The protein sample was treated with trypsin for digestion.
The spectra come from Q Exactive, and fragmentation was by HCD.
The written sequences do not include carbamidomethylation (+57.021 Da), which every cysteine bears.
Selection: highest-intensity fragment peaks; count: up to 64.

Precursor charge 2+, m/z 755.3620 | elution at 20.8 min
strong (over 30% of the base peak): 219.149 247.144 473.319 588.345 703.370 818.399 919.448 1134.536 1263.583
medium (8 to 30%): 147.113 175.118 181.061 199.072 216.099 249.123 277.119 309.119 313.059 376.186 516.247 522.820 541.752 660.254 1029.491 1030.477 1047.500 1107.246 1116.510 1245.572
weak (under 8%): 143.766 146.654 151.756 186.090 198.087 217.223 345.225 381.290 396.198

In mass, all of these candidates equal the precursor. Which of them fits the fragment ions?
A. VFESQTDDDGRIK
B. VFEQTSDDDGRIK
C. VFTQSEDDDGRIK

Option A, VFESQTDDDGRIK.

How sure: 99%
Peak identities:
mz,ion
147.113,y1
198.087,internal SQ-H2O
216.099,internal SQ
219.149,a2
247.144,b2
249.123,internal FE-CO
277.119,internal FE
376.186,b3
473.319,y4
588.345,y5
703.370,y6
818.399,y7
919.448,y8
1029.491,y9-H2O
1030.477,y9-NH3
1047.500,y9
1134.536,y10
1245.572,y11-H2O
1263.583,y11